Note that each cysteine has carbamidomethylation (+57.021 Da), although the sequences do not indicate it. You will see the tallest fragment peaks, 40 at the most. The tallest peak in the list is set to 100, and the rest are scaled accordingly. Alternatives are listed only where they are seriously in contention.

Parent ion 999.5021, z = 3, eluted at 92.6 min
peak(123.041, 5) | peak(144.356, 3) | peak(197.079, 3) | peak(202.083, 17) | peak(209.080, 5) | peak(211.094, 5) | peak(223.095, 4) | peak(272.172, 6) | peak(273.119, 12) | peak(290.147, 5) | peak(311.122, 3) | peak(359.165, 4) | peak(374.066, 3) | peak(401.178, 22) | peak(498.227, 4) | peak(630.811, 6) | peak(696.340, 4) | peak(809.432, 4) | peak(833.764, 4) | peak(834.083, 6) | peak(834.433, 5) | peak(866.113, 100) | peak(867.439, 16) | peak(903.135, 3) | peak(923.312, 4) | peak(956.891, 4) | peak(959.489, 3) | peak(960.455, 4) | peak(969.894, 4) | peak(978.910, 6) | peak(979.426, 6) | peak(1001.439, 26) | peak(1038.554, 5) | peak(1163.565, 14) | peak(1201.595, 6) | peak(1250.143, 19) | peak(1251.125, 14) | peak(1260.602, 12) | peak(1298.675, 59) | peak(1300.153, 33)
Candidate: NSAQPPPESGDLPTIEEALQIIHSAEPR
Estimated probability: 0.90
Molecular formula: C129H206N36O46
Calculated mass: 2995.4887 Da
Explained intensity: 33%
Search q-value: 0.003
From protein: Calmodulin regulated spectrin-associated protein family, member 3 (Camsap3, A0A8I6AHT4)
Organism: Rattus norvegicus
Residues whose order the peaks leave open: N1-S2, P7-I21, H23-E26, P27-R28
Assignments:
peak(123.041, 5) = unknown | peak(144.356, 3) = unknown | peak(197.079, 3) = unknown | peak(202.083, 17) = b(2) | peak(209.080, 5) = unknown | peak(211.094, 5) = unknown | peak(223.095, 4) = unknown | peak(272.172, 6) = y(2) | peak(273.119, 12) = b(3) | peak(290.147, 5) = unknown | peak(311.122, 3) = unknown | peak(359.165, 4) = unknown | peak(374.066, 3) = unknown | peak(401.178, 22) = b(4) | peak(498.227, 4) = b(5) | peak(630.811, 6) = unknown | peak(696.340, 4) = y(6) | peak(809.432, 4) = y(7) | peak(833.764, 4) = unknown | peak(834.083, 6) = unknown | peak(834.433, 5) = unknown | peak(866.113, 100) = unknown | peak(867.439, 16) = unknown | peak(903.135, 3) = unknown | peak(923.312, 4) = unknown | peak(956.891, 4) = unknown | peak(959.489, 3) = unknown | peak(960.455, 4) = unknown | peak(969.894, 4) = unknown | peak(978.910, 6) = unknown | peak(979.426, 6) = unknown | peak(1001.439, 26) = unknown | peak(1038.554, 5) = unknown | peak(1163.565, 14) = unknown | peak(1201.595, 6) = y(22)++ | peak(1250.143, 19) = y(23)++ | peak(1251.125, 14) = unknown | peak(1260.602, 12) = unknown | peak(1298.675, 59) = y(24)++ | peak(1300.153, 33) = unknown

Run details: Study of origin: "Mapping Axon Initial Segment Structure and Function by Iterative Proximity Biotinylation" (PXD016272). Origin (species): Rattus norvegicus. Sample details: strain: Sprague-Dawley; material: primary hippocampal neurons; extract: streptavidin pull-down of biotinylated proteins. Enzymatic digestion was performed using trypsin. How were the ions fragmented? By HCD.